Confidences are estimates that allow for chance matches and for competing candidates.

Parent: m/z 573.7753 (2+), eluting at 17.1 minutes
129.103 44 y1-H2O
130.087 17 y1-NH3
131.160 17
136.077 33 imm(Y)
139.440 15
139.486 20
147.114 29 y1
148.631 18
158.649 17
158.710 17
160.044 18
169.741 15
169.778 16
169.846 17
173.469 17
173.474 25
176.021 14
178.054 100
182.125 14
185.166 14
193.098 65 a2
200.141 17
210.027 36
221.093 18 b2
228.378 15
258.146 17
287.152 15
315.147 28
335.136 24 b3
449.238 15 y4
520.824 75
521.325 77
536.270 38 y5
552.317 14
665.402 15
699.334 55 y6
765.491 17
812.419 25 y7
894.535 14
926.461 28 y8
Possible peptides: {"GYNLYSSTNK": "99%"}
PTMs: none | Theoretical neutral mass: 1145.5353 Da | Precursor error: +0.6 ppm | Share of listed intensity explained: 36% | Protein match: Cobalt-precorrin-3b C17-methyltransferase (cobA_3, A0A2C9CKP3) | Location: 235-244 | Precursor neutral mass: 1145.536 Da | Residues the ladder does not order: G1-Y2, S7-N9

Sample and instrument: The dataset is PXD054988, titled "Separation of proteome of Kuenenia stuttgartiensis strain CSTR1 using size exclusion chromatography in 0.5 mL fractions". The sample under study is from Candidatus Kuenenia stuttgartensis. Conditions of this sample: run type: fraction series; strain: CSTR1; material: cell extract; extract: size exclusion fraction F18 (0.5 mL); fraction: F18. Proteins were cut into peptides with trypsin. Instrument: Orbitrap Fusion, HCD.